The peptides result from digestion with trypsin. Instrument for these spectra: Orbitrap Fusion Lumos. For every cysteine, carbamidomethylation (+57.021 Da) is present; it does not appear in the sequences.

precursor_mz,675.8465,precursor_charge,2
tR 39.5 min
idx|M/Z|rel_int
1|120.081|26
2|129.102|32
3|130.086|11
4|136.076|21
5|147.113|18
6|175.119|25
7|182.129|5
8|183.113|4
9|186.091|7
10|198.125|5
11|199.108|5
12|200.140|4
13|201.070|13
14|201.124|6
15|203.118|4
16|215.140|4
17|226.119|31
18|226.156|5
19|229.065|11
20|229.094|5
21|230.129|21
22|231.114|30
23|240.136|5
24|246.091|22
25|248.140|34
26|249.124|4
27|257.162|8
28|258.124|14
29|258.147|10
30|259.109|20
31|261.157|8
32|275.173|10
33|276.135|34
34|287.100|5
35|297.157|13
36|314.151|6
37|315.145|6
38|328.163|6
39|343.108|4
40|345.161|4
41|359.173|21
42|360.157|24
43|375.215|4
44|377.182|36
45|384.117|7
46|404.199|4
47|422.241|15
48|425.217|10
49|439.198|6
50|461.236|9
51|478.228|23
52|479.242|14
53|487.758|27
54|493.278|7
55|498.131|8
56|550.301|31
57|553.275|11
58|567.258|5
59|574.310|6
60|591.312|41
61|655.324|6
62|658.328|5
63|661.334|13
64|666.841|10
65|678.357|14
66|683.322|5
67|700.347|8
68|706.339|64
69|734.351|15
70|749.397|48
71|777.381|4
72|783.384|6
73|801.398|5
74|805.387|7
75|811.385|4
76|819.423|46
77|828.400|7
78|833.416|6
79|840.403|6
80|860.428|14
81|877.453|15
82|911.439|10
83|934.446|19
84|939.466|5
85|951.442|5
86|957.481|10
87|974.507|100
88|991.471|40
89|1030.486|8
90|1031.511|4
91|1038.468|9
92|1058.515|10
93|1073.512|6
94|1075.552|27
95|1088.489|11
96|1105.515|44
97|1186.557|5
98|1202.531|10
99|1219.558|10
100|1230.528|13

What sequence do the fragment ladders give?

The precursor is at m/z 675.8465, its charge is 2+, and its neutral mass is 1349.678 Da.

The y ions, taken from the C-terminus, build up from water plus a proton (19.018):
y1 147.113: +128.095 = K
y2 275.173: +128.060 = Q
y3 422.241: +147.068 = F
y4 493.278: +71.037 = A
y5 550.301: +57.023 = G
y6 678.357: +128.056 = Q
y7 749.397: +71.040 = A
y8 877.453: +128.056 = Q
y9 974.507: +97.054 = P
y10 1075.552: +101.045 = T
Last y ion to MH+: 275.13 = a gap that could be F + Q, or K + M(+15.99)

b series, read from the N-terminus, starting from a proton (1.007):
b2 276.135: +275.128 = a gap that could be F + Q, or K + M(+15.99)
b3 377.182: +101.047 = T
b 801.398: +424.216 = residues left unassigned

These steps get as far as <275.128>TPQAQGAFQK, leaving the gaps open.

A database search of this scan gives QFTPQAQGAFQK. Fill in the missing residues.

Gap 275.128 -> QF (275.127)
The peptide's calculated mass is 1349.673 Da.

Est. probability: 99%
Ions assigned: {"147.113": "y1", "275.173": "y2", "422.241": "y3", "493.278": "y4", "550.301": "y5", "678.357": "y6", "749.397": "y7", "877.453": "y8", "974.507": "y9", "487.758": "y9^2+", "1075.552": "y10", "276.135": "b2", "377.182": "b3", "801.398": "b7", "129.102": "y1-H2O", "130.086": "y1-NH3", "257.162": "y2-H2O", "258.147": "y2-NH3", "661.334": "y6-NH3", "860.428": "y8-NH3", "957.481": "y9-NH3", "479.242": "y9-NH3^2+", "258.124": "b2-H2O", "259.109": "b2-NH3", "359.173": "b3-H2O", "360.157": "b3-NH3", "655.324": "b6-H2O", "783.384": "b7-H2O", "840.403": "b8-H2O", "911.439": "b9-H2O", "1058.515": "b10-H2O", "1186.557": "b11-H2O", "248.140": "a2", "666.841": "parent-H2O^2+", "198.125": "int. PQ-CO", "199.108": "int. TP", "226.119": "int. PQ", "231.114": "int. FT-H2O", "249.124": "int. FT", "297.157": "int. PQA", "328.163": "int. QAQ", "425.217": "int. PQAQ", "553.275": "int. PQAQGA", "120.081": "imm F"}
Likely interfering peptide: MNNGDIDLTSDR (2+), giving y1 175.119, b2 246.091, y4 478.228, y5 591.312, y6 706.339, y7 819.423, y8 934.446, y9 991.471, y10 1105.515, y11 1219.558